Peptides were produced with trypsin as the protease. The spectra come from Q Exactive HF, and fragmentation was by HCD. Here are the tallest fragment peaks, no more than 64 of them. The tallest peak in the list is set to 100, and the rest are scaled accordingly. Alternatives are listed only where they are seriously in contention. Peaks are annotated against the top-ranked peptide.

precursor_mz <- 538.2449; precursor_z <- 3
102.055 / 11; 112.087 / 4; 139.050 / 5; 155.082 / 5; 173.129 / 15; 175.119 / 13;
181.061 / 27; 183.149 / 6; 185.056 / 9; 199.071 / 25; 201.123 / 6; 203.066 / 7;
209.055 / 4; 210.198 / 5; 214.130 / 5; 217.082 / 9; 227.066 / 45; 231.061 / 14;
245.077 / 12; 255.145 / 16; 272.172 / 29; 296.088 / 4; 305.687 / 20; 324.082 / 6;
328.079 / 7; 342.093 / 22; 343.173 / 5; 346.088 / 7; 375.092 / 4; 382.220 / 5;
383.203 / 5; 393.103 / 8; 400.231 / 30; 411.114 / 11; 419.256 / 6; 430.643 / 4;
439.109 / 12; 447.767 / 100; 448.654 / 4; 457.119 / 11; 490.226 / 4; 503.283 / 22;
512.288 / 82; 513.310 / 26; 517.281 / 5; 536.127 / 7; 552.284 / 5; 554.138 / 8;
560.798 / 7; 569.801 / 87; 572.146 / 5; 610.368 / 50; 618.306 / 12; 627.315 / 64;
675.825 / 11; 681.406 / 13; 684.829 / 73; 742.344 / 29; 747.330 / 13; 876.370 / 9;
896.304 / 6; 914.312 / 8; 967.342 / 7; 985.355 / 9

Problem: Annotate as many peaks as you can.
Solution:
175.119  y(1) +R
272.172  y(2) +P
400.231  y(3) +Q
513.310  y(4) +I
610.368  y(5) +P
305.687  y(5)(2+)
681.406  y(6) +A
419.256  y(7)(2+) +R
447.767  y(8)(2+) +G
512.288  y(9)(2+) +E
569.801  y(10)(2+) +D
627.315  y(11)(2+) +D
684.829  y(12)(2+) +D
742.344  y(13)(2+) +D
245.077  b(2) +ED
255.145  y(2)-NH3
382.220  y(3)-H2O
383.203  y(3)-NH3
503.283  y(9)-H2O(2+)
560.798  y(10)-H2O(2+)
618.306  y(11)-H2O(2+)
675.825  y(12)-H2O(2+)
227.066  b(2)-H2O
342.093  b(3)-H2O
457.119  b(4)-H2O
572.146  b(5)-H2O
914.312  b(8)-H2O
985.355  b(9)-H2O
102.055  a(1)
217.082  a(2)
203.066  int(DD-CO)
214.130  int(GR)
231.061  int(DD)
343.173  int(EGR)
346.088  int(DDD)
112.087  imm. R-NH3

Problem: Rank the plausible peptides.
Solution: EDDDDEGRAPIQPR, firm

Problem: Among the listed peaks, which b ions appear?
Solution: b2.